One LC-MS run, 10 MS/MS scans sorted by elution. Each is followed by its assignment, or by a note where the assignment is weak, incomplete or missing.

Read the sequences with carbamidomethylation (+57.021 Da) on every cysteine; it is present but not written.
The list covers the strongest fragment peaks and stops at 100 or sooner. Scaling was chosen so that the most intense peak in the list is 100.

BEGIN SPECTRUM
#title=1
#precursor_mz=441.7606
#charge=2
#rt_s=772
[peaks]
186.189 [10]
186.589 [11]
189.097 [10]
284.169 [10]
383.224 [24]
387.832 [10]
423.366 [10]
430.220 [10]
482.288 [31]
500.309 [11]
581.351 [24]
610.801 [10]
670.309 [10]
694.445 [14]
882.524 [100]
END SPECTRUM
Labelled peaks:
m/z 383.224: y3
m/z 482.288: y4
m/z 581.351: y5
m/z 694.445: y6
m/z 500.309: b5
m/z 284.169: b3-H2O
m/z 882.524: precursor
Best match: TSIVVAHR 75%; or TSLVVAHR 20%
I/L variants: identical fragment masses.
Observed mass: 881.507 Da

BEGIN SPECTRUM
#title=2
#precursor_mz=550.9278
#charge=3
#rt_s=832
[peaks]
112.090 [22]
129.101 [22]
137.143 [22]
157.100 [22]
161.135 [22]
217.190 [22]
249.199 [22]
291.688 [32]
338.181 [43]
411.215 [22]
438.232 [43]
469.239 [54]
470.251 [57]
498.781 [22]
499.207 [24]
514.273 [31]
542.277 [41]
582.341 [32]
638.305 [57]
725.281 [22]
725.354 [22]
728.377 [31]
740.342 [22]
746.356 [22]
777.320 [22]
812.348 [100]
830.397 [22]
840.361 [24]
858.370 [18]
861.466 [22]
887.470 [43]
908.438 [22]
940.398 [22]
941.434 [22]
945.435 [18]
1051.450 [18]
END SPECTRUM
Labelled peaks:
m/z 338.181: y2
m/z 638.305: y5
m/z 812.348: y7
m/z 940.398: y8
m/z 469.239: b4
m/z 582.341: b5
m/z 1051.450: y9-H2O
m/z 411.215: b7-H2O²⁺
m/z 908.438: b8-H2O
Best match: RSPQLEQSSNADYR 90%
Mass error: -8.6 ppm
Observed mass: 1649.762 Da

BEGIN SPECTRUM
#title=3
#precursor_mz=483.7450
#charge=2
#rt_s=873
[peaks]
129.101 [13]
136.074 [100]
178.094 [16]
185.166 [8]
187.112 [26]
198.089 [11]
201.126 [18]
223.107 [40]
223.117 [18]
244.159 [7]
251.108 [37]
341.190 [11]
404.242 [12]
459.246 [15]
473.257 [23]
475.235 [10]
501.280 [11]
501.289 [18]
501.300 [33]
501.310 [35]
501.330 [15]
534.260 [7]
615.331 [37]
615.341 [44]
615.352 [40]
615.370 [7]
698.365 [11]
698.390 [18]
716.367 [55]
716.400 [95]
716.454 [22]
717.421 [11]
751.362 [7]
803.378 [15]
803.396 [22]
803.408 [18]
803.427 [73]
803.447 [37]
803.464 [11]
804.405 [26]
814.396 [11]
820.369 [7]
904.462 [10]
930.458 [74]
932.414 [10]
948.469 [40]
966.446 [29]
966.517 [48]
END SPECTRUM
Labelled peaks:
m/z 404.242: y4
m/z 501.300: y5
m/z 615.341: y6
m/z 716.400: y7
m/z 803.427: y8
m/z 251.108: b2
m/z 820.369: b8
m/z 129.101: y1-H2O
m/z 698.390: y7-H2O
m/z 803.378: b8-NH3
m/z 223.107: a2
m/z 475.235: precursor-NH3²⁺
m/z 136.074: Y immonium
Best match: YSTNPSGLK 95%
Mass error: -6.6 ppm
Observed mass: 965.475 Da

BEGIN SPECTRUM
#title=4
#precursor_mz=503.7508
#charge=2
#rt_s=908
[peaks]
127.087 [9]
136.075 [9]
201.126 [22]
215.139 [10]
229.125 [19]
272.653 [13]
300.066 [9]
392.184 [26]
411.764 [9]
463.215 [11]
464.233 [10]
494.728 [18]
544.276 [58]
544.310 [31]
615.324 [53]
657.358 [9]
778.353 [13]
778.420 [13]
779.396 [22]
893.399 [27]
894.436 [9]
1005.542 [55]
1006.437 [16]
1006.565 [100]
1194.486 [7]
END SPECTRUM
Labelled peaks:
m/z 544.276: y5
m/z 272.653: y5²⁺
m/z 615.324: y6
m/z 778.353: y7
m/z 893.399: y8
m/z 229.125: b2
m/z 392.184: b3
m/z 463.215: b4
m/z 201.126: a2
m/z 494.728: precursor-H2O²⁺
m/z 136.075: Y immonium
Best match: IDYAPSANR 80%
Observed mass: 1005.487 Da

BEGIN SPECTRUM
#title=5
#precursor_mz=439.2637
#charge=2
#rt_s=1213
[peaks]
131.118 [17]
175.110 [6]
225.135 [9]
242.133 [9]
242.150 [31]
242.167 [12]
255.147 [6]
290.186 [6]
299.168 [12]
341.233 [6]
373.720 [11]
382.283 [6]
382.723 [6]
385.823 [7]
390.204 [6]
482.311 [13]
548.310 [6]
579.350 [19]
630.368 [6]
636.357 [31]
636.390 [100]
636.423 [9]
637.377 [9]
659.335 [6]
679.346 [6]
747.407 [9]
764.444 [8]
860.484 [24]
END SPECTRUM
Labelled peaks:
m/z 482.311: y4
m/z 579.350: y5
m/z 290.186: y5²⁺
m/z 636.390: y6
m/z 764.444: y7
m/z 382.723: y7²⁺
m/z 242.150: b2
m/z 299.168: b3
m/z 255.147: y2-NH3
m/z 747.407: y7-NH3
Best match: LQGPPLPR 85%
Mass error: -6.0 ppm
Observed mass: 876.513 Da

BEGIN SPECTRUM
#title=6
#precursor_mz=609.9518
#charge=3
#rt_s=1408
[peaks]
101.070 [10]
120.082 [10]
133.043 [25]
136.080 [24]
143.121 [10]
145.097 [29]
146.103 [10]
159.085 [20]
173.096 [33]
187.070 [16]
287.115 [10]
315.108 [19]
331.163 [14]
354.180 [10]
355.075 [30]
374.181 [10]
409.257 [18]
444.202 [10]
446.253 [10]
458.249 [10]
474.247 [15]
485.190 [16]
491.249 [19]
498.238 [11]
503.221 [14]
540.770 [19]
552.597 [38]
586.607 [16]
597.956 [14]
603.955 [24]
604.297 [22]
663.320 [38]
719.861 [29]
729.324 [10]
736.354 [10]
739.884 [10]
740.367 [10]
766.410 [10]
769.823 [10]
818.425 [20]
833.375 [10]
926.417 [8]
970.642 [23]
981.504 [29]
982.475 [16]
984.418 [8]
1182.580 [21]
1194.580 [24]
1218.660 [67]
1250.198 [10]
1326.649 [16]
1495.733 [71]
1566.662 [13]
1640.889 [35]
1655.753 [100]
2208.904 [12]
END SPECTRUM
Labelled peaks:
m/z 409.257: y3
m/z 818.425: y7
m/z 981.504: y8
m/z 491.249: y8²⁺
m/z 540.770: y9²⁺
m/z 1194.580: y10
m/z 663.320: y11²⁺
m/z 719.861: y12²⁺
m/z 1495.733: y13
m/z 1655.753: y14
m/z 552.597: y14³⁺
m/z 173.096: b2
m/z 503.221: b5
m/z 739.884: y13-NH3²⁺
m/z 315.108: b3-H2O
m/z 145.097: a2
m/z 603.955: precursor-H2O³⁺
m/z 604.297: precursor-NH3³⁺
m/z 458.249: int LMNV
m/z 133.043: C(cam) immonium
Best match: ATCGLMNVYNTHGYVK 90%
Mass error: -5.9 ppm
Source protein: C2 domain-containing protein (T265_08582, A0A074ZD10)
Observed mass: 1826.834 Da

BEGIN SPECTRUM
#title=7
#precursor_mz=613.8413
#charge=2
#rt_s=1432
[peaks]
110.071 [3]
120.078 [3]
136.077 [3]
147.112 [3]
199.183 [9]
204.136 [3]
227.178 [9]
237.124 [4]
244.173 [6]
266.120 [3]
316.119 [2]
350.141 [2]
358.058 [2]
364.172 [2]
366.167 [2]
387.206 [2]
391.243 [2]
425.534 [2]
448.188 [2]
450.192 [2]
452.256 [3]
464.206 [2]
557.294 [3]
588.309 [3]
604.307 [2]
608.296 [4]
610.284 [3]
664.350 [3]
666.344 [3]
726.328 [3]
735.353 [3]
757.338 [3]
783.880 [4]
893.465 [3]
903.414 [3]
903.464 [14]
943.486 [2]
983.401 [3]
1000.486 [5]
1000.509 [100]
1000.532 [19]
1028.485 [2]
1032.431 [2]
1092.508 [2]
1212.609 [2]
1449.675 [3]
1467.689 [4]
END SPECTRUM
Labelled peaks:
m/z 147.112: y1
m/z 244.173: y2
m/z 391.243: y3
m/z 903.464: y9
m/z 1000.509: y10
m/z 557.294: y11²⁺
m/z 227.178: b2
m/z 199.183: a2
m/z 120.078: F immonium
Best match: ILPPDTAGAFPK 80%
Observed mass: 1225.668 Da

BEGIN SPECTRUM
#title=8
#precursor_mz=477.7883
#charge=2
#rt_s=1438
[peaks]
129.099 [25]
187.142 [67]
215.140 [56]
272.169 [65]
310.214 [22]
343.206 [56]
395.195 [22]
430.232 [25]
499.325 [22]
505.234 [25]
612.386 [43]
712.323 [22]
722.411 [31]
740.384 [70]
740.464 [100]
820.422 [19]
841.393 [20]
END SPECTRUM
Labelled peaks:
m/z 272.169: y2
m/z 612.386: y5
m/z 740.464: y6
m/z 215.140: b2
m/z 343.206: b3
m/z 187.142: a2
Best match: TLQLLNPR 65%
Observed mass: 953.562 Da

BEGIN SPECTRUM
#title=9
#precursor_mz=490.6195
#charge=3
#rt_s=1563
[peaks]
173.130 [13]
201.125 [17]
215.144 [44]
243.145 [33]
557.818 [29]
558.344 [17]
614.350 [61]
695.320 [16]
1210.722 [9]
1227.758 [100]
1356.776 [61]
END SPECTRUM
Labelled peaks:
m/z 557.818: y9²⁺
m/z 1227.758: y10
m/z 614.350: y10²⁺
m/z 1356.776: y11
m/z 1210.722: y10-NH3
m/z 215.144: a2
Best match: LEIKDWLVGQIR 45%; or IEISELNRVIQR 30%
More than one peptide fits the precursor and some of the fragments.
Observed mass: 1468.837 Da

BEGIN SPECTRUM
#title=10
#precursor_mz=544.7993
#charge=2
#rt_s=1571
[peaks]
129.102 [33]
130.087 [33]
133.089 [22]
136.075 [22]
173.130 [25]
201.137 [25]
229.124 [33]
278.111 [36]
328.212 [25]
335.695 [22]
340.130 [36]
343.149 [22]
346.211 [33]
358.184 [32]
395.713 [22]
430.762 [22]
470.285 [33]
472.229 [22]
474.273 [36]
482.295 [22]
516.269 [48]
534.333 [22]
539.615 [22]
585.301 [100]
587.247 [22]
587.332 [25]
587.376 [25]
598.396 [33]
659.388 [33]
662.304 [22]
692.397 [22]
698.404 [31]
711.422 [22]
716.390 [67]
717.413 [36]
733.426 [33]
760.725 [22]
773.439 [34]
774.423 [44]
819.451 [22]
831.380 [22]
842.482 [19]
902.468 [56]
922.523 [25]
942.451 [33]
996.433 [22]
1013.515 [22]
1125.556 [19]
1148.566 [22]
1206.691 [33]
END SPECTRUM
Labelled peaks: nothing assigned
Best match: unidentified
Observed mass: 1087.584 Da

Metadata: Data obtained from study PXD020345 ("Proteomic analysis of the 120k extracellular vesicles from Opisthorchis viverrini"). Organism(s): Opisthorchis viverrini. Sample conditions: material: 120k extracellular vesicles from adult worm excretory/secretory products; medium: RPMI 1640 with 1% glucose; extract: intravesicular cargo proteins (sonication release); fraction: gel slice 1. The protease used was trypsin. Spectra were acquired on TripleTOF 6600.